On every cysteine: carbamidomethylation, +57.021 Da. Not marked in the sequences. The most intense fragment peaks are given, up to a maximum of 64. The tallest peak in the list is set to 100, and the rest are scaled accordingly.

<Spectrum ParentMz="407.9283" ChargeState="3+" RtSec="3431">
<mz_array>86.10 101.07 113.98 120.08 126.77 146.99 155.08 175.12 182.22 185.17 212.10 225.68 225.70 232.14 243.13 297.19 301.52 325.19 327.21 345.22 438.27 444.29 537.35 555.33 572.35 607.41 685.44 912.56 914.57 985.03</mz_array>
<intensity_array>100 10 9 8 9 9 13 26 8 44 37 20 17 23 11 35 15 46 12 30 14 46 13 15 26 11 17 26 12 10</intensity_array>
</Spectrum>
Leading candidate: VLPGGLIQVIGR
Estimated confidence: very strong, 99%
Modifications: none
Elemental formula: C56H100N16O14
Theoretical neutral mass: 1220.7605 Da
Share of listed intensity explained: 70%
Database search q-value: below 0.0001
Neutral mass: 1220.763 Da
Fragment matches: immonium L/I at 86.10; immonium Q at 101.07; internal PG at 155.08; y1 at 175.12; a2 at 185.17; internal PGG at 212.10; y2 at 232.14; internal LPGG at 325.19; y3-H2O at 327.21; y3 at 345.22; internal PGGLI at 438.27; y4 at 444.29; y5 at 572.35; y6 at 685.44; y9 at 912.56

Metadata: The biological source of the sample is Streptomyces peucetius subsp. caesius. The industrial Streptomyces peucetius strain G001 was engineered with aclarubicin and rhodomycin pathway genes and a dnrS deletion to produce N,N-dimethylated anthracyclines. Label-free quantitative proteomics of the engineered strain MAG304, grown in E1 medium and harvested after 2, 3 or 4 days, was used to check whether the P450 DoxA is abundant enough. The digesting enzyme was trypsin. Spectra were recorded on Q Exactive HF using HCD fragmentation.